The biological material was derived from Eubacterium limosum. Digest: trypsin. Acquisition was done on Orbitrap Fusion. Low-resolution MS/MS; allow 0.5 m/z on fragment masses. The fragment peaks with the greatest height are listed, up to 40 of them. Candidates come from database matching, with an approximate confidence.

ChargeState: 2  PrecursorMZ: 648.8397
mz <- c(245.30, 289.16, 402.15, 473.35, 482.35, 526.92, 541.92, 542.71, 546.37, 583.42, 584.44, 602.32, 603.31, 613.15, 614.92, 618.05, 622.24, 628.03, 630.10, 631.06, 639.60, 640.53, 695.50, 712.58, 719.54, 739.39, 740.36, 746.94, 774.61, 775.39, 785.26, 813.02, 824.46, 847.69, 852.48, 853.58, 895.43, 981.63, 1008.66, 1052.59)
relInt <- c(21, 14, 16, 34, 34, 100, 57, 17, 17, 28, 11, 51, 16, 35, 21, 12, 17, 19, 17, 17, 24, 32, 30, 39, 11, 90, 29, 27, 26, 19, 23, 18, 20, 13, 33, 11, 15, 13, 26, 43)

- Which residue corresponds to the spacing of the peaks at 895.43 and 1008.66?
  The interval measures 113.23 and matches leucine or isoleucine (L/I), residue mass 113.08.

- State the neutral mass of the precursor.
  The value is 1295.665 Da, the product of (m/z − 1.00728) and 2.

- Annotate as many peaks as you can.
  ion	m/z
y3	289.16
y4	402.15
y5	473.35
y6	602.32
y7	739.39
y8	852.48
y9	981.63
y10	1052.59
y10++	526.92
y11++	583.42
b2	245.30
b6	695.50
b7	824.46
b8	895.43
b9	1008.66
y6 M+1	603.31
y7 M+1	740.36
y8 M+1	853.58

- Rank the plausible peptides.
  MLAELHEALGGR
Match probability: 0.99

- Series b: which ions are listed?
  b2, b6, b7, b8 and b9.

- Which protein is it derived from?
  Radical SAM protein (B2M23_19360, A0AAC9QXU8), residues 267 to 278; number of other genes with the same peptide: 2.

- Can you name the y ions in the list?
  y3, y4, y5, y6, y7, y8, y9, y10 and y11.

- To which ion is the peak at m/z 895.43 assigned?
  m/z 895.43 is due to b8, that is, the first 8 residues (MLAELHEA), charge 1+.